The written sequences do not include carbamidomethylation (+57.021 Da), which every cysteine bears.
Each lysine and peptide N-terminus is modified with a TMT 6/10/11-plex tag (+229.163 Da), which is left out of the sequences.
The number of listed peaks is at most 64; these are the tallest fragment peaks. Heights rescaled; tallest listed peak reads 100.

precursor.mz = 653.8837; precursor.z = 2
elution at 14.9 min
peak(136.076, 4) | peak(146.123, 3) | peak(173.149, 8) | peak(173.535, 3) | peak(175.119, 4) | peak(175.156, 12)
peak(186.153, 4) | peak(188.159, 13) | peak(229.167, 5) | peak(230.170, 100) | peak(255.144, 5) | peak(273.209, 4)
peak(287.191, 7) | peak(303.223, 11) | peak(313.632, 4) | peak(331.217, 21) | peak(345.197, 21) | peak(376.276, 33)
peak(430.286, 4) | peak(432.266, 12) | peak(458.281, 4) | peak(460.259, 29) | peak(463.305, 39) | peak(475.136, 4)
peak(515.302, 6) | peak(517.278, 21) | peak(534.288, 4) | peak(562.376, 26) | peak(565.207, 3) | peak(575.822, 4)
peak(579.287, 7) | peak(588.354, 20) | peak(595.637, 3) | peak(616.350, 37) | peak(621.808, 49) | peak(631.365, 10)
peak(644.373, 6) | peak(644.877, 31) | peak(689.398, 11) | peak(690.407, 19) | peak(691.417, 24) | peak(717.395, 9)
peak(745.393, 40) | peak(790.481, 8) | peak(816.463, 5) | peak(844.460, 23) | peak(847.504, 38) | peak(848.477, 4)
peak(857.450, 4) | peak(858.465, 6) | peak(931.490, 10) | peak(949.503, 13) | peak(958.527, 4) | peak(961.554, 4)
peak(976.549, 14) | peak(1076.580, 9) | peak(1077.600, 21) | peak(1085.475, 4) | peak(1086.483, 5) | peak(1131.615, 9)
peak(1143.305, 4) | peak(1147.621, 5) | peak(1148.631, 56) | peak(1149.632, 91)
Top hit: TEGVEVSK
Match confidence: 99%
Molecular formula: C51[13C]8H101N11[15N]2O19; Theoretical neutral mass: 1305.7546 Da; Precursor mass error: -1.3 ppm; Explained intensity: 54%; Protein match: Probable ATP-dependent RNA helicase DDX46 (DDX46, E1BSC0); Residues: 121-128; Taxon: Gallus gallus
Peak identities:
peak(136.076, 4) [?] | peak(146.123, 3) [?] | peak(173.149, 8) [?] | peak(173.535, 3) [?] | peak(175.119, 4) [?] | peak(175.156, 12) [?]
peak(186.153, 4) [?] | peak(188.159, 13) [?] | peak(229.167, 5) [?] | peak(230.170, 100) [tag ion] | peak(255.144, 5) [?] | peak(273.209, 4) [?]
peak(287.191, 7) [?] | peak(303.223, 11) [a1] | peak(313.632, 4) [?] | peak(331.217, 21) [b1] | peak(345.197, 21) [?] | peak(376.276, 33) [y1]
peak(430.286, 4) [?] | peak(432.266, 12) [a2] | peak(458.281, 4) [?] | peak(460.259, 29) [b2] | peak(463.305, 39) [y2] | peak(475.136, 4) [?]
peak(515.302, 6) [?] | peak(517.278, 21) [b3] | peak(534.288, 4) [?] | peak(562.376, 26) [y3] | peak(565.207, 3) [?] | peak(575.822, 4) [?]
peak(579.287, 7) [?] | peak(588.354, 20) [a4] | peak(595.637, 3) [?] | peak(616.350, 37) [b4] | peak(621.808, 49) [?] | peak(631.365, 10) [?]
peak(644.373, 6) [?] | peak(644.877, 31) [precursor-H2O^2] | peak(689.398, 11) [?] | peak(690.407, 19) [?] | peak(691.417, 24) [y4] | peak(717.395, 9) [a5]
peak(745.393, 40) [b5] | peak(790.481, 8) [y5] | peak(816.463, 5) [a6] | peak(844.460, 23) [b6] | peak(847.504, 38) [y6] | peak(848.477, 4) [?]
peak(857.450, 4) [?] | peak(858.465, 6) [?] | peak(931.490, 10) [b7] | peak(949.503, 13) [?] | peak(958.527, 4) [?] | peak(961.554, 4) [?]
peak(976.549, 14) [y7] | peak(1076.580, 9) [?] | peak(1077.600, 21) [?] | peak(1085.475, 4) [?] | peak(1086.483, 5) [?] | peak(1131.615, 9) [?]
peak(1143.305, 4) [?] | peak(1147.621, 5) [?] | peak(1148.631, 56) [?] | peak(1149.632, 91) [?]

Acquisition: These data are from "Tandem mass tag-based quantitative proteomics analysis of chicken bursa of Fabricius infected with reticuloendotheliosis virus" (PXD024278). The analysed material came from Gallus gallus. The peptides result from digestion with trypsin. Fragmentation by HCD; spectra measured on Q Exactive Plus.